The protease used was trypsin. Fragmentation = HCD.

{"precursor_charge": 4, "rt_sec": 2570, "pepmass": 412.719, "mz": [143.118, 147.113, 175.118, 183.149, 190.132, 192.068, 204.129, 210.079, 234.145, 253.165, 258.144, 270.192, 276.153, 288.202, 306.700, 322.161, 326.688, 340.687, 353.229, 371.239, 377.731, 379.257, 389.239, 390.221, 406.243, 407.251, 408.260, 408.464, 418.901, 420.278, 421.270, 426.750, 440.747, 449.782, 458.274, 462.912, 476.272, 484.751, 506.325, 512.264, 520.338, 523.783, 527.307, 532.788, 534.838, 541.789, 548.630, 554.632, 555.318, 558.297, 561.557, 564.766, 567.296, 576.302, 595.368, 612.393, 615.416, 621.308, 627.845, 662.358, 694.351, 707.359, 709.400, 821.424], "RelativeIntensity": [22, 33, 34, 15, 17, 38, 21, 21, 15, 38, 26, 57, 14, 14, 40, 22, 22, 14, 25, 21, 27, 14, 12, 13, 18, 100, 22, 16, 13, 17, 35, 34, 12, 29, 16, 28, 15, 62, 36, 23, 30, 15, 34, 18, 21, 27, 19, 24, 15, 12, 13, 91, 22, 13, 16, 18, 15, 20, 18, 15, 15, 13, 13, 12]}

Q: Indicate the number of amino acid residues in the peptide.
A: 13 amino acid residues.

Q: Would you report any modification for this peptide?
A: Yes, namely carbamidomethylation on C5 and carbamidomethylation on C11.

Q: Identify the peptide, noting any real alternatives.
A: IRHLC[Carbamidomethyl]FGRLTC[Carbamidomethyl]SK, probability 99%

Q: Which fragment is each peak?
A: 147.113: y1; 204.129: b3++; 234.145: y2; 253.165: b2-NH3; 270.192: b2; 340.687: b5++; 353.229: int. RLT-H2O; 371.239: int. RLT; 379.257: a3; 389.239: b3-H2O; 390.221: b3-NH3; 407.251: b3; 408.464: parent-NH3++++; 418.901: b10+++; 484.751: y8++; 512.264: y12+++; 520.338: b4; 564.766: y9++; 621.308: y10++; 627.845: b10++; 662.358: b5-H2O; 821.424: y7